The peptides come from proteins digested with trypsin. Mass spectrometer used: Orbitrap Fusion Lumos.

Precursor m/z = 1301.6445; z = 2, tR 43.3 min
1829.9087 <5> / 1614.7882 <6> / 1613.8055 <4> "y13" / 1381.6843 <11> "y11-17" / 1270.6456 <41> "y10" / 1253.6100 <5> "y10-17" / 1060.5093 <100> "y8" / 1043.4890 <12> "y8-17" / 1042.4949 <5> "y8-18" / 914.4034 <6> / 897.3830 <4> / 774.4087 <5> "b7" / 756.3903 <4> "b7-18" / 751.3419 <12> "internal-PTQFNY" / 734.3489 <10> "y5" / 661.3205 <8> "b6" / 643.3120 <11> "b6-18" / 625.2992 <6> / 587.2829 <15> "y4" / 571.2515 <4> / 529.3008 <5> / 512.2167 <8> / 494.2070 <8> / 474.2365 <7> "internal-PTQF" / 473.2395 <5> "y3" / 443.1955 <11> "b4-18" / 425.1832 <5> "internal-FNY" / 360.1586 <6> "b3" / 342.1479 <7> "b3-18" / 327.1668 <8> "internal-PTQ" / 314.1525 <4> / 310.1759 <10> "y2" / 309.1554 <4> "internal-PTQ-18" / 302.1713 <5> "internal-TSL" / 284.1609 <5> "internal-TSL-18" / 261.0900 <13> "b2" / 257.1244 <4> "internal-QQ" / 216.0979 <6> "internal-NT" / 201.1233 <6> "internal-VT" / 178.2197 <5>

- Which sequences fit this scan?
  1) EMVTSLLNTSQQPIPTQFNYYK (near certain, 99%)

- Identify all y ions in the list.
  y2, y3, y4, y5, y8, y10 and y13.

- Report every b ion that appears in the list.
  b2, b3, b6 and b7.

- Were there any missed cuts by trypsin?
  It has none.

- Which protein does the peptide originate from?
  YD repeat protein (Fjoh_0606, A5FMC0), residues 2573 to 2594.